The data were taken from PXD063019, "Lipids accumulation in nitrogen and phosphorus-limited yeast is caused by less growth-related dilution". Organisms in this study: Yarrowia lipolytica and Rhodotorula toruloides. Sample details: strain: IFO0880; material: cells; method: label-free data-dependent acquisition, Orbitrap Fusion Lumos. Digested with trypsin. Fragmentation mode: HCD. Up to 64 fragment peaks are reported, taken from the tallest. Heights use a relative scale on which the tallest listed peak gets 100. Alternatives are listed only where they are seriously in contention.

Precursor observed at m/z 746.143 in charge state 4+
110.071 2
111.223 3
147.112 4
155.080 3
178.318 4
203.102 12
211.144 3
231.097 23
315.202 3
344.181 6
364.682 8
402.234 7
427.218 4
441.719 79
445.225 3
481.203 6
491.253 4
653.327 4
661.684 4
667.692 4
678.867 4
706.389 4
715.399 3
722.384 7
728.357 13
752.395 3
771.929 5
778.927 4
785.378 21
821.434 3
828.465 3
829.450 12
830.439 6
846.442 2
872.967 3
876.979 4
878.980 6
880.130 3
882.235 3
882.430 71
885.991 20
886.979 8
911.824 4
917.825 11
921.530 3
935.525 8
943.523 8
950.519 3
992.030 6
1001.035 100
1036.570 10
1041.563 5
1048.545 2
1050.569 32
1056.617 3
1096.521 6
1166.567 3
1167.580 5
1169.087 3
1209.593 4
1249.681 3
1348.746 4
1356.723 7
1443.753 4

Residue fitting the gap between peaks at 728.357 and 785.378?
The spacing of 57.021 matches glycine (G), whose residue mass is 57.021.

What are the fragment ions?
110.071 Imm-H, 147.112 y1, 155.080 int PG, 203.102 a2, 231.097 b2, 315.202 y3, 344.181 b3, 364.682 y7 2+, 402.234 y4, 427.218 b4-H2O, 441.719 y9 2+, 445.225 b4, 481.203 int PGPND, 491.253 y10 2+, 667.692 b19 3+, 728.357 y7, 785.378 y8, 821.434 b16-H2O 2+, 830.439 b16 2+, 846.442 y25 3+, 880.130 y26 3+, 882.430 y9, 886.979 b17 2+, 917.825 y27 3+, 943.523 b18 2+, 992.030 b19-H2O 2+, 1001.035 b19 2+, 1041.563 b20-H2O 2+, 1050.569 b20 2+, 1096.521 y11, 1249.681 b12, 1348.746 b13

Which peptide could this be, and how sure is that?
TELTLSPSHLAVVHSSLLDVPGPNDSPAK
Assignment confidence: 99%
Next best: nothing close

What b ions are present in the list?
b2, b3, b4, b12, b13, b16, b17, b18, b19 and b20.

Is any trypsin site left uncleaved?
It has none.

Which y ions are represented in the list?
y1, y3, y4, y7, y8, y9, y10, y11, y25, y26 and y27.

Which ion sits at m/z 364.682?
At m/z 364.682: y7 2+, corresponding to the last 7 residues (PNDSPAK), charge 2+.